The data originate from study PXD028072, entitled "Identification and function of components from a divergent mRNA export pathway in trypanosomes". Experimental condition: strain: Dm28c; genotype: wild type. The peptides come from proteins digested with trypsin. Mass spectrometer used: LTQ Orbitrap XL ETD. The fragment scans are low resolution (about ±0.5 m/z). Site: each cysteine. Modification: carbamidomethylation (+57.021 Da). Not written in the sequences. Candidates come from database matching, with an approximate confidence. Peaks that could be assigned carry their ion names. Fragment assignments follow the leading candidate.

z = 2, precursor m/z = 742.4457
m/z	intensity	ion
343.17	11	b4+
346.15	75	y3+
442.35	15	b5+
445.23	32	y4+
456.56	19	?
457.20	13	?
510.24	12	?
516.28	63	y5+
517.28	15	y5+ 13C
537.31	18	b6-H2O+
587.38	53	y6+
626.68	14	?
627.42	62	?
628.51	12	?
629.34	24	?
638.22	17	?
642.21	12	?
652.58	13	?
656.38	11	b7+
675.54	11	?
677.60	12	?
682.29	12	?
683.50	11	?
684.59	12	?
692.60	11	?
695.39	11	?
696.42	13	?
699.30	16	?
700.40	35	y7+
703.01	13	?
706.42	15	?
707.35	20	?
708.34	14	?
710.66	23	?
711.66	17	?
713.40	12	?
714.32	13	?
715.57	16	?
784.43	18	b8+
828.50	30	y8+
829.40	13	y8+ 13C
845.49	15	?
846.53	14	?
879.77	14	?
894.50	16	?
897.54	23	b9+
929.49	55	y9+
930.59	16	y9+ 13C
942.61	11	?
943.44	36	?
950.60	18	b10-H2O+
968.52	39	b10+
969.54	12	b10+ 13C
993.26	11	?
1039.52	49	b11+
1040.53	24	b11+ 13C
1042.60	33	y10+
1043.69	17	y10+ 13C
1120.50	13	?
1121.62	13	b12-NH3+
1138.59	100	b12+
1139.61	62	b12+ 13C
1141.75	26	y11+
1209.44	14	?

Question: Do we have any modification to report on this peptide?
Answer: None to report.

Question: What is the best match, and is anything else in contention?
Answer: TAAVVLTQLAAVAQK
Assignment confidence: 0.99

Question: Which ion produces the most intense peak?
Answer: m/z 1138.59: b12+, the first 12 residues (TAAVVLTQLAAV), charge 1+.

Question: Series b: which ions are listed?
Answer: b4, b5, b7, b8, b9, b10, b11 and b12.

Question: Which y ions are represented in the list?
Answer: y3, y4, y5, y6, y7, y8, y9, y10 and y11.

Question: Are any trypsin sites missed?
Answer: Missed cleavages: none.